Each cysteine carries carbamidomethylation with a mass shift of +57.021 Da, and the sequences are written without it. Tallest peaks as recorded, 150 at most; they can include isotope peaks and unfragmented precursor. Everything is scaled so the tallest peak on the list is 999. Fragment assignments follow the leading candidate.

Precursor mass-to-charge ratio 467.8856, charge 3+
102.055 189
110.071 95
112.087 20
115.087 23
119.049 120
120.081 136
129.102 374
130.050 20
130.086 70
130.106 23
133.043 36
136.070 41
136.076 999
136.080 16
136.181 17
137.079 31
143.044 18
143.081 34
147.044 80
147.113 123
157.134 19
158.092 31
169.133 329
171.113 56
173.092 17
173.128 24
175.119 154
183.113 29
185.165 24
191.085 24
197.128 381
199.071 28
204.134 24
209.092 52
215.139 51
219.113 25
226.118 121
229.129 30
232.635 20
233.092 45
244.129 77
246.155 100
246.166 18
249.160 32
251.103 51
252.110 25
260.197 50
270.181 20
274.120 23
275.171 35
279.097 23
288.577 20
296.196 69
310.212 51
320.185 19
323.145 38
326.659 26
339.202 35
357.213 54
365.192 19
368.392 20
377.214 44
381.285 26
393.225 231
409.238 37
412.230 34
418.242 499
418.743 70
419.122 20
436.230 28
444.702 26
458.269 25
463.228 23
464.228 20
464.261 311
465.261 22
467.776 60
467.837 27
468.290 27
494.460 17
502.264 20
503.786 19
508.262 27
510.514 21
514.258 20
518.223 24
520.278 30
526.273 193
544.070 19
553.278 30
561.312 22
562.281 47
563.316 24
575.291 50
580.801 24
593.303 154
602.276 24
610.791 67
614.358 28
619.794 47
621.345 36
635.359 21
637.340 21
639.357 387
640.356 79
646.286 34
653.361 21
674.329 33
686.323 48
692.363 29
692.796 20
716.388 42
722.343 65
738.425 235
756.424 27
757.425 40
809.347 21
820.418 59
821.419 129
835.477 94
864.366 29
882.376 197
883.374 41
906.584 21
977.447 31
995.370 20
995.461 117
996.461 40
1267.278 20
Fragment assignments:
* 175.119 = y1
* 246.155 = y2
* 393.225 = y3
* 464.261 = y4
* 232.635 = y4 2+
* 593.303 = y5
* 722.343 = y6
* 882.376 = y7
* 995.461 = y8
* 562.281 = y9 2+
* 619.794 = y10 2+
* 279.097 = b2
* 520.278 = b4
* 809.347 = b6
* 158.092 = y1-NH3
* 229.129 = y2-NH3
* 575.291 = y5-H2O
* 864.366 = y7-H2O
* 977.447 = y8-H2O
* 553.278 = y9-H2O 2+
* 610.791 = y10-H2O 2+
* 502.264 = b4-H2O
* 251.103 = a2
* 357.213 = int. DKI
* 419.122 = int. CEE
* 102.055 = immonium E
* 112.087 = immonium R-NH3
* 120.081 = immonium F
* 133.043 = immonium C(cam)
* 136.076 = immonium Y
* 137.079 = immonium Y iso1
* 465.261 = y4 iso1
* 883.374 = y7 iso1
* 996.461 = y8 iso1
Sequences that fit:
1. YDKICEEAFAR | high
Explained intensity: 38%; Neutral mass: 1400.635 Da; Residues the ladder does not order: none

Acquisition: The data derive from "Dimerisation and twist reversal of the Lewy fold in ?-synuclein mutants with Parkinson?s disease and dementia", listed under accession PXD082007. The sample was taken from Homo sapiens. Sample details: material: brain; extract: sarkosyl-insoluble fraction; clinical group: Parkinson's disease; method: label-free LC-MS/MS, Q Exactive Plus. The digestion used trypsin. The fragments were produced by HCD.